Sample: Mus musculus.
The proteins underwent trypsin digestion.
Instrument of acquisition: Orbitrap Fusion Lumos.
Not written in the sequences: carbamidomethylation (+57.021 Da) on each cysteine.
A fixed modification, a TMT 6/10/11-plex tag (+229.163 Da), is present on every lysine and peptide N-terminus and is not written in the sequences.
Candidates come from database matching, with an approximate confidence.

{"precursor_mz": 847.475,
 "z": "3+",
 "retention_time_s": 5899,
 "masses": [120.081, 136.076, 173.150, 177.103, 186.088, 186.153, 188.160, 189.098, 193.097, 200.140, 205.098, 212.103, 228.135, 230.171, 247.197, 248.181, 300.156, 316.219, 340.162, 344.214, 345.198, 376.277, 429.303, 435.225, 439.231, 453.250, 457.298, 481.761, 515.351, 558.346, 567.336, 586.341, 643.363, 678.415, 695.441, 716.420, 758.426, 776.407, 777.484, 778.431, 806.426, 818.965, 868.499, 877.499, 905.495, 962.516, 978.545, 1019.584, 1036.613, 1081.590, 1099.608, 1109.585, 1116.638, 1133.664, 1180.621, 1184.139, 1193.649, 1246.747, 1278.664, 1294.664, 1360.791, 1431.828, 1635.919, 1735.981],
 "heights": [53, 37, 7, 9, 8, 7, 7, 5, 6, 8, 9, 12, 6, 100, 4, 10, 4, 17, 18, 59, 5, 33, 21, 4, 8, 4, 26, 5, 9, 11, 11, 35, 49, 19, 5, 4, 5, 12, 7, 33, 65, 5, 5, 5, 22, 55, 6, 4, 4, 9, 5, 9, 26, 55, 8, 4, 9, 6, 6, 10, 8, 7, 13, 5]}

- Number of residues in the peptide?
  18 residues.

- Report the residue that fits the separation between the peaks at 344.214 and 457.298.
  Difference 113.084, in line with leucine or isoleucine (L/I) (residue mass 113.084).

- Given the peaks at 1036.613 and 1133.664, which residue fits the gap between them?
  Spacing 97.051 -> proline (P), residue mass 97.053.

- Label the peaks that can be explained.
  120.081  Imm-F
136.076  Imm-Y
177.103  internal GF-CO
186.088  internal AN
200.140  internal NL-CO
205.098  internal GF
212.103  internal PN
228.135  internal NL
230.171  intact tag
300.156  internal LEG
316.219  a1
340.162  internal PNQ
344.214  b1
376.277  y1
429.303  a2
439.231  internal NLPN
457.298  b2
515.351  y2-NH3
558.346  a3
567.336  y7(2+)
586.341  b3
643.363  b4
678.415  y3-NH3
695.441  y3
716.420  y10(2+)
777.484  y4-NH3
778.431  a5
806.426  b5
877.499  a6
905.495  b6
962.516  b7
1019.584  y6-NH3
1036.613  y6
1081.590  a8
1109.585  b8
1116.638  y7-NH3
1133.664  y7
1180.621  b9
1246.747  y8
1294.664  b10
1360.791  y9
1431.828  y10
1635.919  y12

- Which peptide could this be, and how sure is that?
  #1 NLEGYVGFANLPNQVYRK	near certain, 99%

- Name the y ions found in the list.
  y1, y3, y6, y7, y8, y9, y10 and y12.